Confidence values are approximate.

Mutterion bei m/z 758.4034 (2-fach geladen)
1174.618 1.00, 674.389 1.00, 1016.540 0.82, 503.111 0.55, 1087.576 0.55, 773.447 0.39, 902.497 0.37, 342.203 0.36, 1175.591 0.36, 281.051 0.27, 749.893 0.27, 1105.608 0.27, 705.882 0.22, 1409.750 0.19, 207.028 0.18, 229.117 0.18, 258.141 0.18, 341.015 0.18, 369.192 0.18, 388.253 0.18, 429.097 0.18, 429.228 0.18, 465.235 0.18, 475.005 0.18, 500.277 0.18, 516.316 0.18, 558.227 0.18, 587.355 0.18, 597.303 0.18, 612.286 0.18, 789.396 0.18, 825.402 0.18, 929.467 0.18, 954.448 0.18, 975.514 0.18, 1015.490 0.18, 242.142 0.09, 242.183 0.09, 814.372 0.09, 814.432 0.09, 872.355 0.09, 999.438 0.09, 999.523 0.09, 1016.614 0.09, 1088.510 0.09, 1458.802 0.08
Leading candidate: LDLSANEVSAQLQK
Estimated probability: 99%
Runners-up: none
Theoretical neutral mass: 1514.7940 Da
Mass error: -1.2 ppm
Share of listed intensity explained: 56%
Backbone bonds with an ion: 10 of 13
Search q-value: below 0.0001
Fragment annotation: 229.117: b2, 258.141: y2-NH3, 342.203: b3, 388.253: y3, 429.228: b4, 500.277: b5, 516.316: y4, 587.355: y5, 674.389: y6, 749.893: precursor-NH3 2+, 773.447: y7, 825.402: b8-NH3, 902.497: y8, 929.467: b9, 999.523: y9-NH3, 1016.540: y9, 1087.576: y10, 1174.618: y11

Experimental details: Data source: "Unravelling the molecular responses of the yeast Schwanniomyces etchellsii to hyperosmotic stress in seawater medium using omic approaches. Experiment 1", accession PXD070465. Schwanniomyces etchellsii was grown in freshwater-based (YPD) or seawater-based (SW-YPD) medium and sampled at different growth stages. Proteomes were compared to find molecular features behind its halotolerance. Sample details: organism: Schwanniomyces etchellsii; strain: CECT 11406; material: yeast cells. Digestion of the proteins employed trypsin. The mass spectrometer used for acquisition was TripleTOF 6600+.